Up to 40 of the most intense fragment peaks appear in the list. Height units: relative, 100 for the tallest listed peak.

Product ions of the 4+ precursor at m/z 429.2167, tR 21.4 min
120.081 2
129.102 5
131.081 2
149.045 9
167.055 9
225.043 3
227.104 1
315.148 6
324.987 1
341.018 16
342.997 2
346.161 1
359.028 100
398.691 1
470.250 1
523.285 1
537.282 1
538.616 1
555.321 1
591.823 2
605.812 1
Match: EYDKLEERPHLPST
Reliability: tentative
Also possible: FIENQLQDTSRYTV, doubtful
Peak assignments (best match): nothing assigned

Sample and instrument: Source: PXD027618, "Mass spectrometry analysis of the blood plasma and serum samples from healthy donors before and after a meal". The analysed material came from Homo sapiens. Conditions of this sample: material: blood serum; clinical group: healthy; extract: endogenous peptides (below 10 kDa ultrafiltrate, C18 desalted). Measurement was carried out with no protease digestion. What were the spectra measured on? Q Exactive HF.